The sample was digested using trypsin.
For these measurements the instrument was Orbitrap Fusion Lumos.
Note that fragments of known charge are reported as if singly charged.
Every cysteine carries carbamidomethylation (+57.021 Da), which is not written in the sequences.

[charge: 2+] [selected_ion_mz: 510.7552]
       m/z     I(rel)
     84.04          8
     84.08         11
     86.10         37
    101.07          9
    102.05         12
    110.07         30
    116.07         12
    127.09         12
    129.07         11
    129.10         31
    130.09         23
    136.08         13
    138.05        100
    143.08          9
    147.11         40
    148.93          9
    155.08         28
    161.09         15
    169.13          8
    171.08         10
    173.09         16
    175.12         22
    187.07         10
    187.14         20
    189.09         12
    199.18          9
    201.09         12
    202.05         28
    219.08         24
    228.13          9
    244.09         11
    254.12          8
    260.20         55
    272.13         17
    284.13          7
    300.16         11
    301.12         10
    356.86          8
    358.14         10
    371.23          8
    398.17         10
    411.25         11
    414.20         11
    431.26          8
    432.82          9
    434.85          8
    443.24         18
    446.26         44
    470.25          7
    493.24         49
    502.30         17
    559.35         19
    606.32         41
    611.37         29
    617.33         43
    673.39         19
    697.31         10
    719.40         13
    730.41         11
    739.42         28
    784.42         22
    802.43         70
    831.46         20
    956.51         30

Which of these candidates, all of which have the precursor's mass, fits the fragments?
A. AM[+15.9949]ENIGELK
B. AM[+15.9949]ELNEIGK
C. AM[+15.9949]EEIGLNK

AM[+15.9949]ENIGELK, option A.

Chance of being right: 0.99
Assignments:
147.11	y1
260.20	y2
446.26	y4
559.35	y5
673.39	y6
802.43	y7
219.08	b2
129.10	y1-H2O
130.09	y1-NH3
371.23	y3-H2O
784.42	y7-H2O
155.08	b2-CH4SO
284.13	b3-CH4SO
398.17	b4-CH4SO
300.16	internal IGE
414.20	internal ENIG
84.04	imm. E-H2O
84.08	imm. K-NH3
86.10	imm. L/I
102.05	imm. E